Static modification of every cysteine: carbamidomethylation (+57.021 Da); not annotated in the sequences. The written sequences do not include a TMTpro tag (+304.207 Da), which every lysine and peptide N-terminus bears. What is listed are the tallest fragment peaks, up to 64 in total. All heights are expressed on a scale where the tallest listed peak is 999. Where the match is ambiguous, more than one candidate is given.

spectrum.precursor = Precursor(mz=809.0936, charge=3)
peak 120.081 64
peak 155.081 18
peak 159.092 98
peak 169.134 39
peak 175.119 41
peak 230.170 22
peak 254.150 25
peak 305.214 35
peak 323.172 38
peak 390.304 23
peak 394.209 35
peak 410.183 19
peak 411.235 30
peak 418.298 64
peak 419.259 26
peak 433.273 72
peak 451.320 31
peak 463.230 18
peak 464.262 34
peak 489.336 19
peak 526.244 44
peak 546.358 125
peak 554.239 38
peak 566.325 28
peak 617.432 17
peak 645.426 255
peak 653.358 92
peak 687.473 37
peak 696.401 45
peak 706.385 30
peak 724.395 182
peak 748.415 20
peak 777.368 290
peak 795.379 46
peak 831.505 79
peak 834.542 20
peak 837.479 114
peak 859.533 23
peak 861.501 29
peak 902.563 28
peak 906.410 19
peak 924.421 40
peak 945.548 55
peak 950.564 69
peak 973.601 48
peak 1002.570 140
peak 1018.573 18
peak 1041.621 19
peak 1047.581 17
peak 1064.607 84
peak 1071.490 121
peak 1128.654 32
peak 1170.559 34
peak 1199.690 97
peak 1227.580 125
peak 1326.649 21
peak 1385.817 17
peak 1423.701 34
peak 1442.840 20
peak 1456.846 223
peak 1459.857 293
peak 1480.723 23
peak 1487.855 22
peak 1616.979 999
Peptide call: QIVWNGPVGVFEW[Oxidation]EAFAR
Chance of being right: 70%
Lower-ranked matches: n/a
Observed mass: 2424.259 Da
Peak assignments:
mz,ion
120.081,immonium F
159.092,immonium W
175.119,y1
254.150,int GPV
305.214,whole tag
433.273,b1
464.262,y4
546.358,b2
617.432,a3
645.426,b3
777.368,y6-18
795.379,y6
831.505,b4
906.410,y7-18
924.421,y7
945.548,b5
1002.570,b6
1071.490,y8
1170.559,y9
1227.580,y10
1326.649,y11
1423.701,y12
1480.723,y13

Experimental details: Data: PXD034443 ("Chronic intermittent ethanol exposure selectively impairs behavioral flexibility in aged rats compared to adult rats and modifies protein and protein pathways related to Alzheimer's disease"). Sample: Rattus norvegicus. Experimental condition: material: hippocampus; time: aged (70 weeks old at start); tmt mix: ethanol gavage and water gavage rats; fraction: 12. Enzymatic digestion was performed using trypsin. Acquired on Q Exactive HF.